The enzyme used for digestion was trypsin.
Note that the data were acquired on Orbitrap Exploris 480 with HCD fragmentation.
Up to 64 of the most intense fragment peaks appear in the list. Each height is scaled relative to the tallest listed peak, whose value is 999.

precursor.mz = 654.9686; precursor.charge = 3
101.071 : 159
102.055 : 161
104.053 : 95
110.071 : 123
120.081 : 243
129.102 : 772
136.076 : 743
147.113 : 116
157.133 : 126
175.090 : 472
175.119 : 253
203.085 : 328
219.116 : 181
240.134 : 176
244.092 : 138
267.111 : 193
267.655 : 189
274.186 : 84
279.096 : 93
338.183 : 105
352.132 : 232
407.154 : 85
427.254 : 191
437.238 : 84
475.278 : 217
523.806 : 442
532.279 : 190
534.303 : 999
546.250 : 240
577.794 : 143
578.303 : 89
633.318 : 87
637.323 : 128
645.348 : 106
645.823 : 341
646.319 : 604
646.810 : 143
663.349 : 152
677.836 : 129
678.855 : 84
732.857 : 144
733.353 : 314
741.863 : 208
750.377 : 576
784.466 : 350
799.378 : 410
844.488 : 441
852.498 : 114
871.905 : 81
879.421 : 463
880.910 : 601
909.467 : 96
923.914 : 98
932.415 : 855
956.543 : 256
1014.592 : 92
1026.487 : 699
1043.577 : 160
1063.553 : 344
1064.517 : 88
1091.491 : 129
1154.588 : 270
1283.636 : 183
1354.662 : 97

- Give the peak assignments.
  y_1+ +R: 175.119
y_2+ +Y: 338.183
y_4+ +PV: 534.303
y_4++: 267.655
y_5+ +E: 663.349
y_6+ +S: 750.377
y_7+ +E: 879.421
y_8+ +F: 1026.487
y_9+ +K: 1154.588
y_9++: 577.794
y_10+ +E: 1283.636
y_11+ +A: 1354.662
y_11++: 677.836
y_12++ +Q: 741.863
y_13++ +D: 799.378
y_14++ +Y: 880.910
y_15++ +C: 932.415
b_2+ +VC: 203.085
y_5-NH3+: 646.319
y_6-NH3+: 733.353
y_10-H2O++: 633.318
y_12-H2O++: 732.857
y_14-H2O++: 871.905
a_2+: 175.090
int. DQ: 244.092
int. YD: 279.096
int. YDQ: 407.154
immonium Q: 101.071
immonium E: 102.055
immonium F: 120.081
immonium Y: 136.076

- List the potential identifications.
  VCYDQAEKFESEPVYR [99%]

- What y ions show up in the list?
  y1, y2, y4, y5, y6, y7, y8, y9, y10, y11, y12, y13, y14 and y15.

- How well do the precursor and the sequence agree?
  The expected m/z is 654.9683, making the error +0.5 ppm.